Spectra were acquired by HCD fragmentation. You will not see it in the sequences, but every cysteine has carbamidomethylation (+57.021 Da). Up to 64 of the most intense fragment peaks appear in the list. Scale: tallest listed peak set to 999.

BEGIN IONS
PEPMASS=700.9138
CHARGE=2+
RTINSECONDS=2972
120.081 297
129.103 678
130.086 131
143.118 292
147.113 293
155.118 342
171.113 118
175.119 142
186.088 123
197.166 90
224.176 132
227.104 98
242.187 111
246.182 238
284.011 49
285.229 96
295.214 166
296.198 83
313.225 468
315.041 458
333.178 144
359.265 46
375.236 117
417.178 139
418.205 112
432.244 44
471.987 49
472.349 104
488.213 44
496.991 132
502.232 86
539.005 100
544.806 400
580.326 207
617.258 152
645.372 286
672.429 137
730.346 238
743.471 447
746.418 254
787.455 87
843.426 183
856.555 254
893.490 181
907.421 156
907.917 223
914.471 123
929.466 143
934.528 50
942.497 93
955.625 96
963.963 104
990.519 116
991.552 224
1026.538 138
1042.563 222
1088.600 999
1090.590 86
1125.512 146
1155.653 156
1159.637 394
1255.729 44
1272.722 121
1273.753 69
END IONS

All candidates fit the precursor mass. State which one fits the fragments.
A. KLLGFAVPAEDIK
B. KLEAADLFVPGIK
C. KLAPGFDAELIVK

Pick C, KLAPGFDAELIVK. Matching the b and y ions to the spectrum gives 5 for A, 5 for B and 18 for C.

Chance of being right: 99%
Annotation: y10 at 1088.600 | y1-H2O at 129.103 | b3 at 313.225 | y10++ at 544.806 | y11 at 1159.637 | F immonium at 120.081 | y1 at 147.113 | y2 at 246.182 | y9 at 991.552 | b10 at 1042.563 | y11++ at 580.326 | b3-H2O at 295.214 | b11 at 1155.653 | PGFDAE internal at 617.258 | b9 at 929.466 | PGFD internal at 417.178 | y6 at 672.429 | b2-H2O at 224.176 | y1-NH3 at 130.086 | y12 at 1272.722 | b2 at 242.187 | y4 at 472.349 | a3 at 285.229 | y7 at 787.455 | b3-NH3 at 296.198 | y8 at 934.528 | y3 at 359.265 | PGFDA internal at 488.213